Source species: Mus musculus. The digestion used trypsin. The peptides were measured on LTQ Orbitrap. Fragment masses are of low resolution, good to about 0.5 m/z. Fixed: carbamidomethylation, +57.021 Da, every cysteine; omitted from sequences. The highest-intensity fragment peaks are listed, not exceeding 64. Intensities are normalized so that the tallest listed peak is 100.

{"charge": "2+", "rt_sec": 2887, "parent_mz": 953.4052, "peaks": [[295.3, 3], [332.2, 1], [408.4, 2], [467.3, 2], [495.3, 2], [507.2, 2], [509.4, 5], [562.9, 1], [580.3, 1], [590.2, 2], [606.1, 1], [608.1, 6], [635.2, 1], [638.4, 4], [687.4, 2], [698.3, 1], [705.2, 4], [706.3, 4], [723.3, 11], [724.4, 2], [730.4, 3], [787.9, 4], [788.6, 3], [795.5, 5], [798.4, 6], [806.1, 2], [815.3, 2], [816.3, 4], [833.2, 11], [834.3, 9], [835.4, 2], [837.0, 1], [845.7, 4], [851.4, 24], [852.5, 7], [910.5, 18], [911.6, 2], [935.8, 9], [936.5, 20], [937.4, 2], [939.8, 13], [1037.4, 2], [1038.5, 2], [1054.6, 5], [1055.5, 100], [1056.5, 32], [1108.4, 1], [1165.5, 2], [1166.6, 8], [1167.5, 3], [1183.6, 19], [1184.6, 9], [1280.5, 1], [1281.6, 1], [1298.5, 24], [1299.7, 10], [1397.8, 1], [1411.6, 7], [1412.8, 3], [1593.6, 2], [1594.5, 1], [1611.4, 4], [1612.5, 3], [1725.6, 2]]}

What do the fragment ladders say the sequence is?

The uncharged mass of the precursor at m/z 953.4052 (2+) is 1904.796 Da.

y fragments, read from the C-terminus, starting with one water and one proton (19.018):
y2 295.3: +276.3 = possibly E + F, or E + M(+15.99), or L/I + Y (order not shown)
y3 408.4: +113.1 = L/I
y4 509.4: +101.0 = T
y5 638.4: +129.0 = E
y6 798.4: +160.0 = C(+57.02)
y8 1055.5: +257.1 = possibly A + W, or C(+57.02) + P, or E + K/Q, or R + T (order not shown)
y9 1183.6: +128.1 = K/Q
y10 1298.5: +114.9 = D
y11 1411.6: +113.1 = L/I
Step from the final y ion to the whole peptide (MH+): 494.2 = an unresolved gap

b series read N-terminus first; origin at a proton (1.007):
b? 495.3: +494.3 = an unresolved gap
b? 608.1: +112.8 = L/I
b? 723.3: +115.2 = D
b? 851.4: +128.1 = K/Q
b? 1108.4: +257.0 = possibly A + W, or C(+57.02) + P, or E + K/Q, or R + T (order not shown)
b? 1725.6: +617.2 = an unresolved gap
Difference between MH+ less water and the last b ion: 162.2 = an unresolved gap

Across the two ladders, b 1725.6 to the complement of y 295.3: 114.1 = N

Together the steps give [494.3]LD(K/Q)[257.0]CETLN[162.2], with each open stretch written as its mass. I and L are not distinguished.

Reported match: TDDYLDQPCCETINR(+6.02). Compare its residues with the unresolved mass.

TDDY weighs 494.165, for the gap of 494.3.
PC(+57.02) weighs 257.083, for the gap of 257.0.
R(+6.02) weighs 162.121, for the gap of 162.2.
The peptide's calculated mass is 1904.798 Da.

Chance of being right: 0.99
Explained peaks: 295.3 is y2 +NR(+6.02), 408.4 is y3 +I, 509.4 is y4 +T, 638.4 is y5 +E, 798.4 is y6 +C, 1055.5 is y8 +PC, 1183.6 is y9 +Q, 1298.5 is y10 +D, 1411.6 is y11 +L, 787.9 is y12^2 +Y, 495.3 is b4, 608.1 is b5 +L, 723.3 is b6 +D, 851.4 is b7 +Q, 1108.4 is b9 +PC, 1725.6 is b14, 1165.5 is y9-H2O, 1166.6 is y9-NH3, 590.2 is b5-H2O, 705.2 is b6-H2O, 833.2 is b7-H2O, 1593.6 is b13-H2O, 724.4 is b6+i, 852.5 is b7+i, 1056.5 is y8+i, 1167.5 is y9-NH3+i, 1184.6 is y9+i, 1412.8 is y11+i